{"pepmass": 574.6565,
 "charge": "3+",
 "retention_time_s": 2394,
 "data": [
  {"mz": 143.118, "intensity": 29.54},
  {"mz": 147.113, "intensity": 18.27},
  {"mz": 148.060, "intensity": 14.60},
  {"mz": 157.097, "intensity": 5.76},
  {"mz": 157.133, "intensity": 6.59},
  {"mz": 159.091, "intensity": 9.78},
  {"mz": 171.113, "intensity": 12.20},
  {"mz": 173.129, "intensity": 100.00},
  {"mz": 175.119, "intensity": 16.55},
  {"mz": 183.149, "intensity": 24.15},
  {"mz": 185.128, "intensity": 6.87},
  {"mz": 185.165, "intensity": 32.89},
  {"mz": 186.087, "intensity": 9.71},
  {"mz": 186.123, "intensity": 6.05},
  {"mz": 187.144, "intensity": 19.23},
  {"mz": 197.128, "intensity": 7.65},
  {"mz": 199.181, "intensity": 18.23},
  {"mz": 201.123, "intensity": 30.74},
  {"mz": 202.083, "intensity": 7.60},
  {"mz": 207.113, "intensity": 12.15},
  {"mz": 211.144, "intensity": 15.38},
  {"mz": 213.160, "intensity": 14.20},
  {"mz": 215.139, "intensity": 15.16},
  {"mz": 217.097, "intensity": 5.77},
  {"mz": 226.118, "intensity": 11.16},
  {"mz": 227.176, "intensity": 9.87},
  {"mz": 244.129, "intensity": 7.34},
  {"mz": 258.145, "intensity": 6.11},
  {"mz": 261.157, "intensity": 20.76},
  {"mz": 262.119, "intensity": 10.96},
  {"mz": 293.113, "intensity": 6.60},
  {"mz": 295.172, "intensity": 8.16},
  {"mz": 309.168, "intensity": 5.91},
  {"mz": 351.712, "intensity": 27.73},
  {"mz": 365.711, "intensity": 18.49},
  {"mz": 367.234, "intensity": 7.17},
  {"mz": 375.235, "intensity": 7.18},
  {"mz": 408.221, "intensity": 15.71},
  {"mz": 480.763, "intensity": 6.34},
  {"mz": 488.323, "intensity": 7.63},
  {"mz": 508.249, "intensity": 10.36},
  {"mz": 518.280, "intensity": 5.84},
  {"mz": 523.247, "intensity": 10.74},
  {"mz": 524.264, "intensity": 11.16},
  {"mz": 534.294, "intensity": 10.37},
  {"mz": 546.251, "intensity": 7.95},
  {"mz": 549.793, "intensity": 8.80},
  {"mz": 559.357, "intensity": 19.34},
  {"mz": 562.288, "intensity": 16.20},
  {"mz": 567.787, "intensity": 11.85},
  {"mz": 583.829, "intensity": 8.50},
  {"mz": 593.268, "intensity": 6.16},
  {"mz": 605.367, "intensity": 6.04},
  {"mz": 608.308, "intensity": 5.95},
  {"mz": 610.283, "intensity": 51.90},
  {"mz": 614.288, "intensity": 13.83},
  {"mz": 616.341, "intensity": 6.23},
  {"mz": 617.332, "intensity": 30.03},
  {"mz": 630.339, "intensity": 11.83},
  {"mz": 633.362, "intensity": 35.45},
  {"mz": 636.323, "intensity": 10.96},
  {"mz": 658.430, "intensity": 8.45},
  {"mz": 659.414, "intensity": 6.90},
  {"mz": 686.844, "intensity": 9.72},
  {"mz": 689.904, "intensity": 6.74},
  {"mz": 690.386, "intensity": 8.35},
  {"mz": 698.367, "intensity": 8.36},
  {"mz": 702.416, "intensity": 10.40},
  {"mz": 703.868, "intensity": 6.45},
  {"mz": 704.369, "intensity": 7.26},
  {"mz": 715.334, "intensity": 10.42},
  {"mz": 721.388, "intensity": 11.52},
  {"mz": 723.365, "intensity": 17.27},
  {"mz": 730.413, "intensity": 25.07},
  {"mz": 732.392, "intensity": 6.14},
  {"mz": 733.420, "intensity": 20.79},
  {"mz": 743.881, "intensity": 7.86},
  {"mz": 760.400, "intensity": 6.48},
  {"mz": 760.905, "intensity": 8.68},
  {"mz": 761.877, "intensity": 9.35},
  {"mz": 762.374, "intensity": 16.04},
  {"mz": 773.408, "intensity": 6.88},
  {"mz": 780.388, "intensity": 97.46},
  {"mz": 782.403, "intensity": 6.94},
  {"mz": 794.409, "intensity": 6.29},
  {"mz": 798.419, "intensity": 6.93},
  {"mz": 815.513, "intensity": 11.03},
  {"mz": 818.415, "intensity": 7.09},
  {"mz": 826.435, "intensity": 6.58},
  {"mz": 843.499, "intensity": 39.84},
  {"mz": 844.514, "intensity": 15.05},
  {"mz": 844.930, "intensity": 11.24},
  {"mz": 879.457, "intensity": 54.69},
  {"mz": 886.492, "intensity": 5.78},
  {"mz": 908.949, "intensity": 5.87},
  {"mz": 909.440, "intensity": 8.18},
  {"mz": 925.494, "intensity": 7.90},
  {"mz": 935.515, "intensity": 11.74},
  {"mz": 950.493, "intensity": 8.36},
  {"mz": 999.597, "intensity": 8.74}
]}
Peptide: VKEYIPIVGISDFNK (99%)
Modifications: none
Calculated monoisotopic mass: 1720.9400 Da
Precursor mass error: +4.5 ppm
Explained intensity: 34%
Backbone bonds with an ion: 10 of 14
Measured neutral mass: 1720.948 Da
Peak annotations: 147.113 y1; 211.144 b2-NH3; 244.129 y2-NH3; 258.145 internal GIS; 261.157 y2; 365.711 b6++; 367.234 internal PIVG; 408.221 y3; 523.247 y4; 534.294 internal KEYI; 605.367 a5; 610.283 y5; 616.341 b5-NH3; 633.362 b5; 702.416 a6; 723.365 y6; 730.413 b6; 762.374 y7-H2O; 780.388 y7; 843.499 b7; 879.457 y8; 999.597 b9
Probably mixed in: DRVQDTLSAHRNELVALLSR, charge 4, m/z 574.07; its peaks: 175.119 y1; 375.235 y3; 559.357 y5; 614.288 b5; 715.334 b6

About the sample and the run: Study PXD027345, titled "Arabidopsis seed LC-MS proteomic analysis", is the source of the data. The sample analysed here came from Arabidopsis thaliana. Experimental condition: strain: Columbia-0; material: germinating seeds; genotype: wild type; extract: total protein, chloroform/methanol precipitation, tryptic digest. For digestion, trypsin was used. Fragmentation by HCD; spectra measured on Q Exactive HF.